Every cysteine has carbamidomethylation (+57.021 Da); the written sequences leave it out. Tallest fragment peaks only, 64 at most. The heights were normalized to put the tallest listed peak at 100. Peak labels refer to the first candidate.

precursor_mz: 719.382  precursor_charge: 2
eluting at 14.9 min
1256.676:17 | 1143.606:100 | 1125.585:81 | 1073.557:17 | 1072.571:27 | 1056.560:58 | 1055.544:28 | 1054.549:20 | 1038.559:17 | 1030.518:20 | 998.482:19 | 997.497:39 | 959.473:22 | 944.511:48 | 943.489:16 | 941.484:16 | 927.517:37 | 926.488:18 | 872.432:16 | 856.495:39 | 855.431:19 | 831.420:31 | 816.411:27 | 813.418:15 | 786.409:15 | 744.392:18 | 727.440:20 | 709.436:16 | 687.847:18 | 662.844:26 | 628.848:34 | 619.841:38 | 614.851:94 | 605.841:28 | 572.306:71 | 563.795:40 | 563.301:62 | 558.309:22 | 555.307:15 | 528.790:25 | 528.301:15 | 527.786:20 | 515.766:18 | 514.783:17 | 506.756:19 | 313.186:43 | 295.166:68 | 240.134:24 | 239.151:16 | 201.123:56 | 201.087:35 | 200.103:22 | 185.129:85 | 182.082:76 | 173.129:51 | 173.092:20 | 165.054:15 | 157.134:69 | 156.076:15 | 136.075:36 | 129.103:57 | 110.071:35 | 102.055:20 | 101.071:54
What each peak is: 182.082 = y1 | 295.166 = y2 | 997.497 = y9 | 1125.585 = y10 | 563.301 = y10^2 | 662.844 = y12^2 | 185.129 = b2 | 313.186 = b3 | 856.495 = b8 | 1056.560 = b10 | 528.790 = b10^2 | 1143.606 = b11 | 572.306 = b11^2 | 1256.676 = b12 | 628.848 = b12^2 | 709.436 = b7-18 | 1038.559 = b10-18 | 563.795 = b11-17^2 | 619.841 = b12-18^2 | 157.134 = a2 | 173.092 = int. AE-28 | 173.129 = int. SL-28 | 200.103 = int. AQ | 201.087 = int. AE | 201.123 = int. SL | 101.071 = imm Q | 102.055 = imm E | 136.075 = imm Y
Sequences that fit:
* IAQKSKAEAESLY (confidence 99%)
Share of listed intensity explained: 60%
Backbone bonds with an ion: 8 of 12
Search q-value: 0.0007
Organism: Homo sapiens
Neutral mass: 1436.749 Da
Cleavage: one end was not made by the enzyme

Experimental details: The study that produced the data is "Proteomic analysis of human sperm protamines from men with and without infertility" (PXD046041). Origin (species): Homo sapiens. Experimental condition: material: sperm; extract: acid-extracted protamines, gel bands of protamine 1 and 2. enzyme=chymotrypsin. Acquisition was done on Orbitrap Fusion Lumos.